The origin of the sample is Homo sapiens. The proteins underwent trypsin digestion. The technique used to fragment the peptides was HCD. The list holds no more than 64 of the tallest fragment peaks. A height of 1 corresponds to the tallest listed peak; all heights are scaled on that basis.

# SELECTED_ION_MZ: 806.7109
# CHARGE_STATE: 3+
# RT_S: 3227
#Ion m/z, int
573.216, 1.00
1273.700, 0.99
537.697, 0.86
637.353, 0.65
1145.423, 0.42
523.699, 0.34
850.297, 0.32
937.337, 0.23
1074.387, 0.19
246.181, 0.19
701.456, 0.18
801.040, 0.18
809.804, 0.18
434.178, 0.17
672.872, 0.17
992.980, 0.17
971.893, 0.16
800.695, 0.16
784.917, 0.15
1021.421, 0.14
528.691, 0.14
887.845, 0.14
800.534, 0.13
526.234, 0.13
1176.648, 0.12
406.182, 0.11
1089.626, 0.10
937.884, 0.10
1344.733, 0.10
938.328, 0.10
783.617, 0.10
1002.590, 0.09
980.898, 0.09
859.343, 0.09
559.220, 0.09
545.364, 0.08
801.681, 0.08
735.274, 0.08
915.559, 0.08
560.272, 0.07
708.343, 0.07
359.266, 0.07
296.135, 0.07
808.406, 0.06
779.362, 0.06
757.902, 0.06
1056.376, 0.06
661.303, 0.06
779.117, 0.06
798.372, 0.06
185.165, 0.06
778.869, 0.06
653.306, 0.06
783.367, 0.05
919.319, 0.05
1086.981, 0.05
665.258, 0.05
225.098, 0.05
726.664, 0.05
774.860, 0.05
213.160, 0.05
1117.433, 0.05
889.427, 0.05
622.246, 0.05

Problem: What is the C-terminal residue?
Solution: K, lysine.

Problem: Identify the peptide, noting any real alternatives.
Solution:
1. [Gln->pyro-Glu]-QNAHGEDDSHAPSSSDVGVSVIVK: 99%

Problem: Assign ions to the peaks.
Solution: int. VI-CO = 185.165; int. VI = 213.160; int. SH = 225.098; y2 = 246.181; int. SHA = 296.135; y3 = 359.266; a4 = 406.182; b4 = 434.178; b10-H2O²⁺ = 528.691; b10²⁺ = 537.697; y5 = 545.364; b11²⁺ = 573.216; y13²⁺ = 637.353; b13²⁺ = 665.258; y14²⁺ = 672.872; y7 = 701.456; b7 = 735.274; y16²⁺ = 784.917; parent-NH3³⁺ = 801.040; b16²⁺ = 809.804; b8 = 850.297; b17²⁺ = 859.343; b18²⁺ = 887.845; y9 = 915.559; b9-H2O = 919.319; b9 = 937.337; b20-H2O²⁺ = 971.893; b20²⁺ = 980.898; y20²⁺ = 992.980; y10 = 1002.590; b21-H2O²⁺ = 1021.421; b10-H2O = 1056.376; b10 = 1074.387; b22²⁺ = 1086.981; y11 = 1089.626; a11 = 1117.433; b11 = 1145.423; y12 = 1176.648; y13 = 1273.700; y14 = 1344.733

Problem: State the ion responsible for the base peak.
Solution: m/z 573.216 represents b11²⁺, namely the first 11 residues (QNAHGEDDSHA), charge 2+.